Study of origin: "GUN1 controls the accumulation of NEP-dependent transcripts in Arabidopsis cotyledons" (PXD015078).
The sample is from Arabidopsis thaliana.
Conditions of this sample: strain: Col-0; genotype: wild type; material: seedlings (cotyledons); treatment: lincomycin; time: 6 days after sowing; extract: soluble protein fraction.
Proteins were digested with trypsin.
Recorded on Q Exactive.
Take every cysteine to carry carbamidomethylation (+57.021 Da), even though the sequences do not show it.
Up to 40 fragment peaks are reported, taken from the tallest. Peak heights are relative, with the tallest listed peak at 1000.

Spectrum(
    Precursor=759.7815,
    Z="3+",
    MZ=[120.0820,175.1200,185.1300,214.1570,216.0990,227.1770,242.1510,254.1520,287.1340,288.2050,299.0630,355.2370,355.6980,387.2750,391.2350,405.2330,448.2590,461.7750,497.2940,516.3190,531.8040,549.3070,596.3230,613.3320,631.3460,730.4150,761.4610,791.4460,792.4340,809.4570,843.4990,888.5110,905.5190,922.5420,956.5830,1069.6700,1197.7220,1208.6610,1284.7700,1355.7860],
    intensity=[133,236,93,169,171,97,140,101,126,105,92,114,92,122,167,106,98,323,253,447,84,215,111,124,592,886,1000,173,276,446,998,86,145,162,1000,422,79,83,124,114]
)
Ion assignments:
175.12,y1
288.21,y2
387.28,y3
516.32,y4
631.35,y5
730.42,y6
843.50,y7
956.58,y8
1069.67,y9
1197.72,y10
1284.77,y11
1355.79,y12
242.15,b2
355.24,b3
613.33,b6
809.46,b8
922.54,b9
1208.66,b12
791.45,b8-H2O
792.43,b8-NH3
905.52,b9-NH3
214.16,a2
185.13,internal-IA
216.10,internal-SQ
227.18,internal-LI
254.15,internal-GPV
Top candidate: QLINSGPVIASQLLLVDEVIR
Estimated probability: 0.99
Chemical formula: C102H177N27O31
Calculated monoisotopic mass: 2276.3104 Da
Error: +5.4 ppm
Matched intensity: 72%